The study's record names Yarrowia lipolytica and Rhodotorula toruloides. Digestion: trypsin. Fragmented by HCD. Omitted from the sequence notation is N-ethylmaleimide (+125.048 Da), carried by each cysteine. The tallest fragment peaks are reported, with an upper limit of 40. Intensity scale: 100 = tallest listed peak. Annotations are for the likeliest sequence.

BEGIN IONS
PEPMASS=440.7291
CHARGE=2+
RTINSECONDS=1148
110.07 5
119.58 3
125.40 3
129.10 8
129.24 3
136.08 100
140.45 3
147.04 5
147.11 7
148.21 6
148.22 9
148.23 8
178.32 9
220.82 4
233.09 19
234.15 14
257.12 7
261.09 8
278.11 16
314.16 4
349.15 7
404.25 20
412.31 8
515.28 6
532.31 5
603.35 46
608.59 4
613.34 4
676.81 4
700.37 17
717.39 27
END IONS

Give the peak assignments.
129.10 [y1-H2O], 136.08 [Y immonium], 147.11 [y1], 234.15 [y2], 257.12 [int AQG], 261.09 [b2-NH3], 278.11 [b2], 349.15 [b3], 404.25 [y4], 515.28 [y5-NH3], 532.31 [y5], 603.35 [y6], 700.37 [y7-NH3], 717.39 [y7]

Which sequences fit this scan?
YNAQGLSK
Match probability: 0.99

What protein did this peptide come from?
THO complex subunit 4 (Rt10032_c23g6653, A0A511KRW5, Rhodotorula toruloides), residues 92 to 99 (other genes whose proteins hold it: 2).

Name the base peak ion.
m/z 136.08 corresponds to Y immonium, i.e. the immonium ion of tyrosine.

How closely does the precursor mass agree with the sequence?
The calculated m/z comes out at 440.7298, for an error of -1.6 ppm.